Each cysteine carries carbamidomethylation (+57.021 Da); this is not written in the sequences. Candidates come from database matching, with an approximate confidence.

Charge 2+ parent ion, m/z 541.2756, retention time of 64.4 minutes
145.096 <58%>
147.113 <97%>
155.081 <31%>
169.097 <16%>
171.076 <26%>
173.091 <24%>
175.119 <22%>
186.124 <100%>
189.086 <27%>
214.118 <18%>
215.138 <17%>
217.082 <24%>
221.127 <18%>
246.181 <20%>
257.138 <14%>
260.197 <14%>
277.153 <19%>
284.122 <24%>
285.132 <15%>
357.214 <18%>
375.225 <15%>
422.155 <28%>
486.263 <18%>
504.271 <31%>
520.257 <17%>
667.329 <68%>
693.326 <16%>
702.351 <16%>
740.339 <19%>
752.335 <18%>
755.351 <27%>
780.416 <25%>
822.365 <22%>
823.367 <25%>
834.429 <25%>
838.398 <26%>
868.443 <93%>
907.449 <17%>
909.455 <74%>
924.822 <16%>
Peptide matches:
  ATEIYEEVK [near certain]
Modified residues: none
Error: +2.5 ppm
Explained intensity: 46%
Bonds covered: 7 of 8
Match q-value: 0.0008
Observed mass: 1080.537 Da
Labelled peaks:
- 147.113: y1
- 909.455: y7
- 667.329: y5
- 145.096: a2
- 504.271: y4
- 155.081: b2-H2O
- 422.155: internal-YEE
- 780.416: y6
- 284.122: b3-H2O
- 173.091: b2
- 246.181: y2
- 277.153: internal-IY
- 357.214: y3-H2O
- 486.263: y4-H2O
- 375.225: y3

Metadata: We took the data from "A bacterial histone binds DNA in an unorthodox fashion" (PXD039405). The sample was digested using trypsin. The method of fragmentation was HCD.